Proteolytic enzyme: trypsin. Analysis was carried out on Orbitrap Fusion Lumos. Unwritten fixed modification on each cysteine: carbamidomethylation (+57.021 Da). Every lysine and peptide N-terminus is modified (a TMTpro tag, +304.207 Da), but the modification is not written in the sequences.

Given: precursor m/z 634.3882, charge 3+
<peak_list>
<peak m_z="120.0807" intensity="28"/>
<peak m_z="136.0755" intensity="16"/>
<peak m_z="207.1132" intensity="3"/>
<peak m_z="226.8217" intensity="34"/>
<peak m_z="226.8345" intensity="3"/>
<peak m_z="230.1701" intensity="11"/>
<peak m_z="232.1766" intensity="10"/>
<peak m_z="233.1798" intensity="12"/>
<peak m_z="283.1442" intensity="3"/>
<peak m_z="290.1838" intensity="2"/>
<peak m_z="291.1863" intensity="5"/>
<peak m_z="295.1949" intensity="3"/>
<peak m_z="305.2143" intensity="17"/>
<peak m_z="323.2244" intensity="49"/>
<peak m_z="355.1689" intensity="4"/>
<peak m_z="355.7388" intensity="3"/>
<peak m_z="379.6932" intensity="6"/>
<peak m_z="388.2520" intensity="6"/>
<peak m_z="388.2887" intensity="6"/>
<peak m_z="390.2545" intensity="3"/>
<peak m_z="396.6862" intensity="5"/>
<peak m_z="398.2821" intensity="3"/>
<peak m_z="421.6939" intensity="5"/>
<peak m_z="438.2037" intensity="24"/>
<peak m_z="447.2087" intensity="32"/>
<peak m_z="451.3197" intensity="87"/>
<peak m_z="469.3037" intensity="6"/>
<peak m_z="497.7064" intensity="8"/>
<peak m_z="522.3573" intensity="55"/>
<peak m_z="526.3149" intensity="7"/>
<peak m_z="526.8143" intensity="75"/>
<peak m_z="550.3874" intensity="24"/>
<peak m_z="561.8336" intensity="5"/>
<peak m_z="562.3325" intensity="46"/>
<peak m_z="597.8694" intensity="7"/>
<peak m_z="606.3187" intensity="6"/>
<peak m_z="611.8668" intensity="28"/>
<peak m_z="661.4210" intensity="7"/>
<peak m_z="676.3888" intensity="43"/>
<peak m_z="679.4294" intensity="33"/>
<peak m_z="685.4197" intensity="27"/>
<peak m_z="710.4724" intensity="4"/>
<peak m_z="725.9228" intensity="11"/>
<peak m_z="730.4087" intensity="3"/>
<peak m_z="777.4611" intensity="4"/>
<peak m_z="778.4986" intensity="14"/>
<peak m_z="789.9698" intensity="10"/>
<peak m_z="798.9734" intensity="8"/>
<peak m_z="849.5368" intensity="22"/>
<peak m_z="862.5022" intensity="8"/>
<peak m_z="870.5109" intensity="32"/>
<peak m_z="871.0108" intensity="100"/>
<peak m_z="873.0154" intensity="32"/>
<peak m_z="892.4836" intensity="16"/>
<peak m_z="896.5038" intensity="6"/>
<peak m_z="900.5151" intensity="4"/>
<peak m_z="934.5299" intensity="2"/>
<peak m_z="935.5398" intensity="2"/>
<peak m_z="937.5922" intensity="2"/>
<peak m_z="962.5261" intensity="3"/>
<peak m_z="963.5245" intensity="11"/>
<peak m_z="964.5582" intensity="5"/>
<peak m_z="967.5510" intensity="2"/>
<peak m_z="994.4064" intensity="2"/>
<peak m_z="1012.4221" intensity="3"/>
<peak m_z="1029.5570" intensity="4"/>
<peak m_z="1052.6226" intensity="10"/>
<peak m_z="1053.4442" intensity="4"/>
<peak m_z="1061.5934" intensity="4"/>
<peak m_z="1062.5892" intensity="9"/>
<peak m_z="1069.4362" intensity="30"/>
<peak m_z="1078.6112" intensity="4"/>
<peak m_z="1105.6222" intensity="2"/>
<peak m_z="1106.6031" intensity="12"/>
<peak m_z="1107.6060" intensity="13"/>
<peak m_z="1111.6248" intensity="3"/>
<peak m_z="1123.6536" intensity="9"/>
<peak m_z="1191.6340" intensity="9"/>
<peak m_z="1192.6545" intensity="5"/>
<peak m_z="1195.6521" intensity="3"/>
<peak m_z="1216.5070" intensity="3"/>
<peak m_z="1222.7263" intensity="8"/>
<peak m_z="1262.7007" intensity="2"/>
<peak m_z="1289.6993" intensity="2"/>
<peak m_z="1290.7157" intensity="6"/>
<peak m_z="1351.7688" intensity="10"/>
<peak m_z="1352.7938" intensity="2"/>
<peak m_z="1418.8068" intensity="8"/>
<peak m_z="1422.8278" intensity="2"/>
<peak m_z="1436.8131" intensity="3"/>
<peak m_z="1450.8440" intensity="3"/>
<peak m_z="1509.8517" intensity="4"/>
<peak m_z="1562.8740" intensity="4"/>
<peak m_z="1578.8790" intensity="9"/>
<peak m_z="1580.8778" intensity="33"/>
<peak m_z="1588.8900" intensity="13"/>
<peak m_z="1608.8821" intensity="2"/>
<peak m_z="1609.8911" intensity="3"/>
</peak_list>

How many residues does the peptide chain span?
Residues: 9.

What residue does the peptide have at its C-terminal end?
Lysine, symbol K.

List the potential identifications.
EAKEGVEVK
Conf.: 95%

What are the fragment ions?
451.3197 = y1, 562.3325 = b5^2, 676.3888 = b7^2, 679.4294 = y3, 611.8668 = b6^2, 550.3874 = y2, 305.2143 = whole tag, 778.4986 = y4, 725.9228 = b8^2, 1351.7688 = b7, 1123.6536 = b5, 1222.7263 = b6, 661.4210 = y3-18, 469.3037 = b3^2, 964.5582 = y6, 1450.8440 = b8, 937.5922 = b3

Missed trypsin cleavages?
1 (after K3).

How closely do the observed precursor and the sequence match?
Taking 634.3890 as the calculated m/z, the error equals -1.2 ppm.

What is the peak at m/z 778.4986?
The peak at m/z 778.4986 is the ion y4, which here means the last 4 residues (VEVK), charge 1+.

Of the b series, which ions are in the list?
b3, b5, b6, b7 and b8.